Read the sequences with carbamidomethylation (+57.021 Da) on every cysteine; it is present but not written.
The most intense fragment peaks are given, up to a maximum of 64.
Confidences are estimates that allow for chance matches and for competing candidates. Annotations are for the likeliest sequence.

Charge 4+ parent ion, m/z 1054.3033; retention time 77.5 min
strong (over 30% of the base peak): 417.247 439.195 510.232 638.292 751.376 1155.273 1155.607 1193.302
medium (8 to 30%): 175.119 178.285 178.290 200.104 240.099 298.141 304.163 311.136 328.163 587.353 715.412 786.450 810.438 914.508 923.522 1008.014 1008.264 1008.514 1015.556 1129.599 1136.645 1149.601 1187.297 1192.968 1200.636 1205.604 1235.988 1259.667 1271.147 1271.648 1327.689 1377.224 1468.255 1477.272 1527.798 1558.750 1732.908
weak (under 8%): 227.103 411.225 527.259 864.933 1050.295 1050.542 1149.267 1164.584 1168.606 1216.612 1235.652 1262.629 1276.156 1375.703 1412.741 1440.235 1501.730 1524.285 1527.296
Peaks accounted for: y1 +R = 175.12 | y2 +E = 304.16 | y3 +L = 417.25 | y5 +GI = 587.35 | y6 +Q = 715.41 | y7 +A = 786.45 | y8 +Q = 914.51 | y9 +T = 1015.56 | y10 +N = 1129.60 | y11 +A = 1200.64 | y14 +GDE = 1501.73 | y15 +G = 1558.75 | y17²⁺ +GL = 864.93 | y22²⁺ = 1164.58 | y24²⁺ +GR = 1271.15 | y25²⁺ +I = 1327.69 | y26²⁺ +V = 1377.22 | y27²⁺ +A = 1412.74 | y29²⁺ +TQ = 1527.30 | y33³⁺ = 1155.27 | y34³⁺ +L = 1192.97 | y35³⁺ +Q = 1235.65 | b2 +[Gln->pyro-Glu]-QQ = 240.10 | b3 +A = 311.14 | b4 +Q = 439.20 | b5 +A = 510.23 | b6 +Q = 638.29 | b7 +L = 751.38 | y28-NH3²⁺ = 1468.26 | int. QA = 200.10 | int. PE = 227.10 | int. PEA = 298.14 | int. QAQ = 328.16 | int. LPEA = 411.23 | y33³⁺ isotope = 1155.61 | y34³⁺ isotope = 1193.30 | y35³⁺ isotope = 1235.99 | y24²⁺ isotope = 1271.65 | y29²⁺ isotope = 1527.80
Likeliest peptide: [Gln->pyro-Glu]-QQAQAQLPEAITQAVIGRPINFQGLGGDEANTQAQGILER
Estimated probability: 0.99
Competing matches: -
Molecular formula: C181H293N55O61; Precursor error: +7.7 ppm; Cleavages seen: 25 of 39; Species: Escherichia coli; Neutral mass: 4213.184 Da; Order taken from the database: Q1-Q2, P8-I11, T12-Q13, G17-R18, P19-Q23, G24-L25, G27-E29, G36-I37

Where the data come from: Organism: Escherichia coli. Recorded for this sample: fraction: peptide SEC fraction 5. Enzyme: trypsin. Fragment spectra were generated by HCD and measured on Orbitrap Fusion Lumos.